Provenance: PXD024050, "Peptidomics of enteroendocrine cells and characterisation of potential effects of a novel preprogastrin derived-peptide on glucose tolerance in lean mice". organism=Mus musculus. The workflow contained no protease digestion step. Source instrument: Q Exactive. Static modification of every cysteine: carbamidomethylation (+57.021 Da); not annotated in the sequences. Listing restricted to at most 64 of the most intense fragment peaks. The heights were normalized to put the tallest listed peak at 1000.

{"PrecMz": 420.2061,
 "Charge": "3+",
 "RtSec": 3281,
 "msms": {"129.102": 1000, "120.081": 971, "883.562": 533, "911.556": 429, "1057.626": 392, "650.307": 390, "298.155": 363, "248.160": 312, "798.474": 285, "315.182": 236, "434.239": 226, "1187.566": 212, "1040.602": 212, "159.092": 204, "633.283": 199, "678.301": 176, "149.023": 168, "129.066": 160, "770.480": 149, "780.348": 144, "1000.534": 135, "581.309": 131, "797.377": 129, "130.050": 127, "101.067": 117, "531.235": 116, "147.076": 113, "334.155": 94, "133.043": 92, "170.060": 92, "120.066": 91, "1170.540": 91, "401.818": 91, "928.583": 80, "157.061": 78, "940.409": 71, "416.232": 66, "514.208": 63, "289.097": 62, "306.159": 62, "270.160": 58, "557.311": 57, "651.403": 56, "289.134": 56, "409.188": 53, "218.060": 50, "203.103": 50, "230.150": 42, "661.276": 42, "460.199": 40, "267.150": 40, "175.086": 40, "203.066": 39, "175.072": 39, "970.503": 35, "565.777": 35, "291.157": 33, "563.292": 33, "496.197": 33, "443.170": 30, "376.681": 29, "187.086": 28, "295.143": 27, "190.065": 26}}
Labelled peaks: y1 120.066, y2 248.160, y3 434.239, y4 581.309, y4 2+ 291.157, y8 2+ 565.777, y9 1187.566, b2 129.066, b3 289.097, b5 531.235, b6 678.301, y2-H2O 230.150, y3-H2O 416.232, y4-H2O 563.292, y9-NH3 1170.540, b5-NH3 514.208, b6-NH3 661.276, a6 650.307, internal-NFF 409.188, internal-GCKN 460.199, Imm-F 120.081, Imm-C(cam) 133.043, Imm-W 159.092
Possible peptides: {"AGCKNFFWKT": 0.99}
Molecular formula: C59H83N15O14S
Calculated monoisotopic mass: 1257.5965 Da
Mass error: +0.0 ppm
Backbone bonds with an ion: 8 of 9
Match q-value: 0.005
Source protein: Somatostatin (Sst, P60041)
Taxon: Mus musculus
Observed mass: 1257.596 Da